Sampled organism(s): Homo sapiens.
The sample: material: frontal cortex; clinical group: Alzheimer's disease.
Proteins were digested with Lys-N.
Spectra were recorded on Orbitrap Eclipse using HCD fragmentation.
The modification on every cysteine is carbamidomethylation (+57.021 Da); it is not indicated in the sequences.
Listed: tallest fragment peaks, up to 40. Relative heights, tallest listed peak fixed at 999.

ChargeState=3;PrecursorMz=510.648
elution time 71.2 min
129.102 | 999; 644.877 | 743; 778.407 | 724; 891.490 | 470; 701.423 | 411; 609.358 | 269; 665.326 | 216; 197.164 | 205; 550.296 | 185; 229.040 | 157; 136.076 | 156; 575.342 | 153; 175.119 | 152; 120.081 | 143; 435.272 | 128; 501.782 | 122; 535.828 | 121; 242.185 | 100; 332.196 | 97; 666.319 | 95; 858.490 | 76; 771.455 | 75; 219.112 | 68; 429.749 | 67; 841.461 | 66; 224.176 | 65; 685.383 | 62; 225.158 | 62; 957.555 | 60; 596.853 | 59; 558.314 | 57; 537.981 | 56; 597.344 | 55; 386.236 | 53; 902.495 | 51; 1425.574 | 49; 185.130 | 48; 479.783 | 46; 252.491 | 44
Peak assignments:
* 175.119 = y1
* 575.342 = y4
* 771.455 = y6
* 386.236 = y6 2+
* 858.490 = y7
* 429.749 = y7 2+
* 957.555 = y8
* 535.828 = y9 2+
* 609.358 = y10 2+
* 644.877 = y11 2+
* 701.423 = y12 2+
* 242.185 = b2
* 558.314 = y4-NH3
* 841.461 = y7-NH3
* 224.176 = b2-H2O
* 225.158 = b2-NH3
* 332.196 = LAF internal
* 597.344 = PVPFR internal
* 120.081 = immonium F
Matches:
1. KLAFLVSPVPFRR: 0.99
Formula: C74H120N20O15
Monoisotopic mass: 1528.9242 Da
Protein's organism: Homo sapiens
Precursor neutral mass: 1528.922 Da